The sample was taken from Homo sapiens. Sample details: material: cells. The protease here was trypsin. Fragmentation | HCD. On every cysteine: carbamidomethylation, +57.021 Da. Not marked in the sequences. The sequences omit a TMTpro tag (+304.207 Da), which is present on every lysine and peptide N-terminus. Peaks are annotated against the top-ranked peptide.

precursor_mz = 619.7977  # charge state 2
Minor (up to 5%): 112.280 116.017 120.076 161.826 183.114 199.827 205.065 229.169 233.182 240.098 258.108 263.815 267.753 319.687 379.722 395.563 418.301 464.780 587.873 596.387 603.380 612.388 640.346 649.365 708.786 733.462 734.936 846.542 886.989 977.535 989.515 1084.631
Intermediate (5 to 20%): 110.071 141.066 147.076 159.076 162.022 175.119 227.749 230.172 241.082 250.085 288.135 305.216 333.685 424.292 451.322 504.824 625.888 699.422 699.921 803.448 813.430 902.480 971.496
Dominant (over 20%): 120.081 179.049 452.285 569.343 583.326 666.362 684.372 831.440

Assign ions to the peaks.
[(120.081, "imm F"), (141.066, "internal AS-H2O"), (159.076, "internal AS"), (179.049, "y1"), (250.085, "y2"), (305.216, "cleaved tag"), (424.292, "a1"), (452.285, "b1"), (583.326, "b2"), (666.362, "b3-H2O"), (684.372, "b3"), (803.448, "a4"), (813.430, "b4-H2O"), (831.440, "b4"), (902.480, "b5"), (971.496, "b6-H2O"), (989.515, "b6")]

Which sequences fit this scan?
{"FMTFASAC": "99%"}

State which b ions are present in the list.
b1, b2, b3, b4, b5 and b6.

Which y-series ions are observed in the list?
y1 and y2.

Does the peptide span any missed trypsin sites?
It has none.

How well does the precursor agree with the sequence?
We calculate m/z 619.7971, so the error is +1.0 ppm.